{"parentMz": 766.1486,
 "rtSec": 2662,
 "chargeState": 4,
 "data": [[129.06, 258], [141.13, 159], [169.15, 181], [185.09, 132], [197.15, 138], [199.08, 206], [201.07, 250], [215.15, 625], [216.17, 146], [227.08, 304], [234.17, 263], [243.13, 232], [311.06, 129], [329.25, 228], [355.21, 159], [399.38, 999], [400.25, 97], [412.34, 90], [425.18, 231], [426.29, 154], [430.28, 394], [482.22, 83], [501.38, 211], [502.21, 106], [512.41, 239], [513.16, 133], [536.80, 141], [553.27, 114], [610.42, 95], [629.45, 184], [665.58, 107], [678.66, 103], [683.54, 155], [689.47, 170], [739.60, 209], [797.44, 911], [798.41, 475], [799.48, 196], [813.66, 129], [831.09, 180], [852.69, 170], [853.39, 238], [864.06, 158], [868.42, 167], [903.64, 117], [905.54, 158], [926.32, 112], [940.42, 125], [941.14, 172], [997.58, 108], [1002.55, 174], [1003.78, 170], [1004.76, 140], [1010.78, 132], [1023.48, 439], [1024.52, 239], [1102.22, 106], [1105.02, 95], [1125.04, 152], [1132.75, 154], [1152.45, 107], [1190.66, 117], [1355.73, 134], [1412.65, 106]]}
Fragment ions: y2 +SK = 234.17; y4 +PV = 430.28; y5 +A = 501.38; y6 +Q = 629.45; y8 +PA = 797.44; y8(2+) = 399.38; y10 +PE = 1023.48; y10(2+) = 512.41; y14(2+) = 689.47; y17(2+) +EKA = 853.39; y20(2+) +ADK = 1010.78; y22(2+) +ST = 1105.02; b2 +EL = 243.13; y1-H2O = 129.06; b4-H2O = 425.18; b5-H2O = 553.27; a2 = 215.15; y8 isotope = 798.41
Candidate: ELAEQLGLSTADKEKAPGAEPEPAQAPVSK
How sure: near certain
Close rivals: nothing close
Modified residues: none
Precursor error: +1.2 ppm
Bonds covered: 11 of 29
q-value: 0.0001
Measured neutral mass: 3060.565 Da

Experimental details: Species of origin: Xenopus laevis. Experimental condition: material: egg extract; extract: biotinylated H3.3 N-terminal tail peptide pull-down, streptavidin beads. Proteins were digested with trypsin. MS2 spectra: HCD, acquired on Orbitrap Fusion. Fragment m/z values are accurate only to about 0.5.